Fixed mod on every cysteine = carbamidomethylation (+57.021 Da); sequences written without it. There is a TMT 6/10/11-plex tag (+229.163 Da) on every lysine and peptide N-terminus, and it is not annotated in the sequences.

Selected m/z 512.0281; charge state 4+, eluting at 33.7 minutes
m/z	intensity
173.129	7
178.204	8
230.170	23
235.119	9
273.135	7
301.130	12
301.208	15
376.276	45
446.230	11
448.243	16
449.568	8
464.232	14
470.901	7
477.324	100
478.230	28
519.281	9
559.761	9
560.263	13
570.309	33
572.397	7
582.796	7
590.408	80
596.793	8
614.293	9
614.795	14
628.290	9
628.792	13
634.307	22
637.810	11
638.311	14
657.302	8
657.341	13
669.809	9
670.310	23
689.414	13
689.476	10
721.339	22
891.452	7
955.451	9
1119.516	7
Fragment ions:
376.276 y1
477.324 y2
590.408 y3
689.476 y4
301.208 b1
448.243 b2
519.281 b3
634.307 b4
721.339 b5
955.451 b7
478.230 b7(2+)
559.761 b8(2+)
628.290 b9(2+)
572.397 y3-H2O
570.309 b4-CH4SO
657.341 b5-CH4SO
891.452 b7-CH4SO
669.809 b10-H2O(2+)
235.119 internal PH
273.135 internal HY-CO
301.130 internal HY
230.170 intact tag
628.792 b9(2+) isotope
Proposed peptides:
* AM[Oxidation]ADSPHYHTVLTK - firm, 99%
Modified residues: oxidation on M2
Chemical formula: C85[13C]8H147N21[15N]2O26S
Calculated mass: 2044.0817 Da
Mass error: +0.8 ppm
Explained intensity: 74%
Bond coverage: 12 of 13
Order taken from the database: P6-H7

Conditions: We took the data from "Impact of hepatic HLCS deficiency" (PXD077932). The biological material was derived from Mus musculus. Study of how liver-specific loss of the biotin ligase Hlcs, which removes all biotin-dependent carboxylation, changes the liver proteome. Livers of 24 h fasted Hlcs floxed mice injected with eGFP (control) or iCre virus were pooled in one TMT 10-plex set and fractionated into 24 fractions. Recorded for this sample: run type: fraction series; material: liver; genotype: Hlcs floxed; time: 24 h fasted; tmt mix: eGFP-injected control and iCre-injected Hlcs liver knockout; fraction: 3. Proteins were digested with trypsin. The instrument was Orbitrap Fusion Lumos, and the fragmentation method was HCD.